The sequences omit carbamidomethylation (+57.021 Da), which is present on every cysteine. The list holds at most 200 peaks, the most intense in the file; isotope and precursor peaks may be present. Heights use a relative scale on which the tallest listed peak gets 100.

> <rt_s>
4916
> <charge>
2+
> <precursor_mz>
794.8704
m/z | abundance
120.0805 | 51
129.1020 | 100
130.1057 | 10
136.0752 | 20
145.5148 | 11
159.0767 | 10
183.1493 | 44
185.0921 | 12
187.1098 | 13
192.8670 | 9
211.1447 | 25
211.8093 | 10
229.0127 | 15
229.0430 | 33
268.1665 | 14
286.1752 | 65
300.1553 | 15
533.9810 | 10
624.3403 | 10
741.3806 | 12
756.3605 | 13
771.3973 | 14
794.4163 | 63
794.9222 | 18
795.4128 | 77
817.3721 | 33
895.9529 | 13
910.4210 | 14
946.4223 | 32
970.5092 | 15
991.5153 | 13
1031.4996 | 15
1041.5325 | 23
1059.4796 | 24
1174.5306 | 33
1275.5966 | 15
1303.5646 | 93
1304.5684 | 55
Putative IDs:
- KGEWCGVELDEPLG, strong, 90%
PTMs: only the fixed ones
Error: +1.5 ppm
Bond coverage: 5 of 13
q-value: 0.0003
Measured neutral mass: 1587.726 Da
Order taken from the database: K1-V7, P12-G14
Ions assigned:
- 1303.5646: b11
- 286.1752: y3
- 1304.5684: b11 isotope
- 817.3721: b7
- 1174.5306: b10
- 946.4223: b8
- 1059.4796: b9
- 1031.4996: a9
- 268.1665: y3-H2O

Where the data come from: The analysed material came from Homo sapiens. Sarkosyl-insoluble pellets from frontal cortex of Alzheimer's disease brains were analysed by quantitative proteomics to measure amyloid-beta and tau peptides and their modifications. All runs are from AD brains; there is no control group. Sample details: material: frontal cortex; clinical group: Alzheimer's disease. Peptides were produced with Lys-N as the protease. These are HCD spectra acquired on Orbitrap Eclipse.